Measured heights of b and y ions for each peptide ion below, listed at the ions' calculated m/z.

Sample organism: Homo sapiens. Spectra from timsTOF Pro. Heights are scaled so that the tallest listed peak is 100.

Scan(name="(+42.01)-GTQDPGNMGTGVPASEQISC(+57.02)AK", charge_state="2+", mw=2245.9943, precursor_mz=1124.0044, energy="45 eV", peak_mz=[465.2126,541.2253,578.2966,706.3552,712.2897,843.3301,900.3516,922.4299,993.4670,1001.3993,1090.5198,1157.4891,1246.6096,1404.6787,1412.6111], intensity=[56.6,38.5,100.0,34.1,6.0,63.7,40.6,37.9,27.5,48.9,68.1,26.4,26.4,15.4,43.4], ann=["y4","b5","y5","y6","b7","b8","b9","y8","y9","b10","y10","b12","y12","y14","b15"])

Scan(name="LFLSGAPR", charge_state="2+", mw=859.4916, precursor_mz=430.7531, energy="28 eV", peak_mz=[272.1717,343.2088,400.2303,487.2623,589.3344,747.4148], intensity=[26.1,26.1,23.3,27.8,25.2,100.0], ann=["y2","y3","y4","y5","b6","y7"])

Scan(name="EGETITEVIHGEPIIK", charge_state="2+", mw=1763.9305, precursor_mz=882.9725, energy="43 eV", peak_mz=[260.1969,316.1139,373.2809,417.1616,470.3337,530.2457,599.3763,631.2933,656.3978,760.3359,793.4567,859.4044,906.5407,972.4884,1005.6091,1109.5474,1134.6517,1166.5688,1235.6995,1295.6113,1348.7834,1392.6642,1449.8312,1505.7482,1578.8738,1618.8323], intensity=[21.8,15.2,14.5,56.0,86.7,15.1,17.7,30.1,100.0,20.0,39.9,45.3,96.3,15.1,56.1,19.6,26.9,8.3,57.9,30.0,28.6,7.7,12.2,25.3,4.0,13.8], ann=["y2","b3","y3","b4","y4","b5","y5","b6","y6","b7","y7","b8","y8","b9","y9","b10","y10","b11","y11","b12","y12","b13","y13","b14","y14","b15"])

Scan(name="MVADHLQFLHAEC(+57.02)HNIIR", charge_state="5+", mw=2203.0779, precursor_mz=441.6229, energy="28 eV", peak_mz=[401.2871,515.3300,575.2827,631.8248,652.3889,705.3589,812.4196,942.4502,1012.4993,1015.4904], intensity=[58.3,100.0,70.2,76.8,36.4,58.3,29.2,45.7,57.6,7.9], ann=["y3","y4","y9++","y10++","y5","y11++","y6","b8","y8","b17++"])

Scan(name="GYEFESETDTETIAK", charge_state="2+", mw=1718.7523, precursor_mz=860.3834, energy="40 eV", peak_mz=[432.2816,561.3243,777.3989,878.4465,1007.4891,1094.5211,1223.5637], intensity=[73.8,90.2,100.0,38.5,7.4,62.3,63.1], ann=["y4","y5","y7","y8","y9","y10","y11"])

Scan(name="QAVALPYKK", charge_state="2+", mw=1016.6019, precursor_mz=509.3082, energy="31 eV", peak_mz=[299.1714,370.2085,438.2711,535.3239,648.4079,719.4451,743.4086,818.5134,871.5036,889.5505], intensity=[59.1,30.7,45.6,100.0,40.0,81.4,43.3,70.7,31.2,42.8], ann=["b3","b4","y3","y4","y5","y6","b7","y7","b8","y8"])

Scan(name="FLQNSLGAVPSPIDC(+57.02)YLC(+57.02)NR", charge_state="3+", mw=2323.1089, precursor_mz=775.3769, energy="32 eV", peak_mz=[389.2183,503.2613,562.2766,590.2933,605.7708,697.8132,703.3774,725.3399,747.3474,760.3988,831.4359,885.3705,930.5043,1000.3975,1027.5571,1113.4816,1114.5891,1297.5664,1394.6191], intensity=[68.8,70.1,42.8,21.4,66.9,83.1,63.0,51.3,100.0,57.1,57.1,38.3,50.0,40.3,22.7,55.2,63.6,16.2,24.7], ann=["b3","b4","y4","b5","y9++","y11++","b6","y5","y12++","b7","b8","y6","b9","y7","b10","y8","b11","y10","y11"])

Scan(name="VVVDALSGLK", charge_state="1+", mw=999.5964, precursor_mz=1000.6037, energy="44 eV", peak_mz=[404.2504,413.2395,484.2766,588.3715,597.3607,703.3985,854.4982], intensity=[58.5,100.0,46.0,49.4,30.7,22.7,59.7], ann=["y4","b4","b5","y6","b6","y7","b9"])

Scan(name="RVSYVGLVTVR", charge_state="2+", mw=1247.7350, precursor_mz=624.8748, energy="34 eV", peak_mz=[375.2350,474.3035,506.2722,587.3875,605.3406,644.4090,662.3621,743.4774,775.4461,874.5145,906.5407,975.5622,993.5728,1074.6306,1092.6411], intensity=[29.1,60.4,5.2,48.8,58.2,34.9,37.2,31.4,100.0,65.1,64.0,61.0,36.0,73.2,38.4], ann=["y3","y4","b4","y5","b5","y6","b6","y7","b7","b8","y8","b9","y9","b10","y10"])